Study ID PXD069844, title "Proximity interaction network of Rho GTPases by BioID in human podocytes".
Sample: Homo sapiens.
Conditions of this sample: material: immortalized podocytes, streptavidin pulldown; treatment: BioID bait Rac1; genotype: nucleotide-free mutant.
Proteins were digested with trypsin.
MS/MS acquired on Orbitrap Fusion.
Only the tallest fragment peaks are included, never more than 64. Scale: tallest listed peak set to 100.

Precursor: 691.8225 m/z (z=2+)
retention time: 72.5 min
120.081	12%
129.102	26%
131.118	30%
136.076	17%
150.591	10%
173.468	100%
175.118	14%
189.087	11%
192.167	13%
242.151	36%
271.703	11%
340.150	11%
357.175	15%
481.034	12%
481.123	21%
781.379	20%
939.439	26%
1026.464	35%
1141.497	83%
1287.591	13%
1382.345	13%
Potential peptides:
- LQDSGTFQC(cm)VAR [fairly confident, 90%]
Calculated mass: 1381.6296 Da; Backbone bonds with an ion: 5 of 11; From protein: Inactive tyrosine-protein kinase 7 (PTK7, Q13308); Position in protein: 93-104; Residues whose order the peaks leave open: L1-Q2, G5-T6, F7-A11
Explained peaks: 120.081 immonium F; 175.118 y1+; 242.151 b2+; 340.150 b3-NH3+; 357.175 b3+; 781.379 y6+; 939.439 y8+; 1026.464 y9+; 1141.497 y10+